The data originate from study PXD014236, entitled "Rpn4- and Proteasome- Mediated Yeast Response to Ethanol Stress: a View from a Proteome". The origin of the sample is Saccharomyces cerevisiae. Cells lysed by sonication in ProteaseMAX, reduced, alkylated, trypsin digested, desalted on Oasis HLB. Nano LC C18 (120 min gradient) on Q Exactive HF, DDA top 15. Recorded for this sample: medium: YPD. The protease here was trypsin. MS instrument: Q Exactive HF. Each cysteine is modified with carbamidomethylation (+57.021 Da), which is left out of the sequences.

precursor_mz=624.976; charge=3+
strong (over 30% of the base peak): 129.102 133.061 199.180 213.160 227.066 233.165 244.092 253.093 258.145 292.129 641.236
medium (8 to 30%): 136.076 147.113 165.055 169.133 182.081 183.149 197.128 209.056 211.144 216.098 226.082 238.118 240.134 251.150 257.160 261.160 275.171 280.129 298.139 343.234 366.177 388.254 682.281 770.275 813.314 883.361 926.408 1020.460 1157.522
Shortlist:
- DQVLFIHDCLDELQK (confidence 90%)
Molecular formula: C82H129N21O27S
Explained intensity: 39%
Backbone bonds with an ion: 6 of 14
Protein match: General negative regulator of transcription subunit 5 (NOT5, Q12514)
Observed mass: 1871.906 Da
Stretches of unproven order: D1-Q2, V3-I6, D8-E12
Fragment assignments: 244.092 b2 | 129.102 y1-H2O | 227.066 b2-NH3 | 258.145 y2-NH3 | 147.113 y1 | 226.082 b2-H2O | 1020.460 y8 | 216.098 a2 | 257.160 y2-H2O | 1157.522 y9 | 275.171 y2 | 366.177 int(IHD) | 388.254 y3